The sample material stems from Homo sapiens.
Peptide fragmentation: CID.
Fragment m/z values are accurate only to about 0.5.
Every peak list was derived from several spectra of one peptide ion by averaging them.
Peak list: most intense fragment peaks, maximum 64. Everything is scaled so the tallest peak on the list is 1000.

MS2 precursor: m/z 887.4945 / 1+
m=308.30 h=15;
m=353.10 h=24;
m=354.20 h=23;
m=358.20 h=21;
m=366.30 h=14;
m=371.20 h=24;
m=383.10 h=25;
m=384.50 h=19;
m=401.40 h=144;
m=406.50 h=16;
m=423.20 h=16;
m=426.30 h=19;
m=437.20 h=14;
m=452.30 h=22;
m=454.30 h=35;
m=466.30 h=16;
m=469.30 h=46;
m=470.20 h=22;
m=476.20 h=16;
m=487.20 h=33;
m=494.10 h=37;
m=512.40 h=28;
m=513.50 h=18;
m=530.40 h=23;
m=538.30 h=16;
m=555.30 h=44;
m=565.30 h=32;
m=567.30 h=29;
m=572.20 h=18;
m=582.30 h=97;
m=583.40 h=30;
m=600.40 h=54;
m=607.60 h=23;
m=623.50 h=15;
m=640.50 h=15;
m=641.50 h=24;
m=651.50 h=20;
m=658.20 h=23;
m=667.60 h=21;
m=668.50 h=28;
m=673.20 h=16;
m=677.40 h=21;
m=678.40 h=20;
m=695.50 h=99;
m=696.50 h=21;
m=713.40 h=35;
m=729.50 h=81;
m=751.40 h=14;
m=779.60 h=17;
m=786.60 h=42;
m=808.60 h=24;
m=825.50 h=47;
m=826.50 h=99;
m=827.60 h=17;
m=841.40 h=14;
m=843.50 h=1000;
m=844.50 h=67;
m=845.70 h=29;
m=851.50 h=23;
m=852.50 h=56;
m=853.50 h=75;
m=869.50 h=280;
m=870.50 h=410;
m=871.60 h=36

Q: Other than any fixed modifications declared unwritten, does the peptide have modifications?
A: No, nothing to report.

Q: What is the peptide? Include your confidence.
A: TGAQELLR (prob. 99%)

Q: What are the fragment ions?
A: 401.40 -> y3; 582.30 -> b6-H2O; 583.40 -> b6-H2O iso1; 695.50 -> b7-H2O; 696.50 -> b7-H2O iso1; 729.50 -> y6; 869.50 -> parent-H2O; 870.50 -> parent-NH3

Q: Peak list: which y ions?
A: y3 and y6.

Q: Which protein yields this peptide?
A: Gelsolin (GSN, P06396), residues 616 to 623.

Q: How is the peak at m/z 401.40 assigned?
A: At m/z 401.40 the ion is y3, which denotes the last 3 residues (LLR), charge 1+.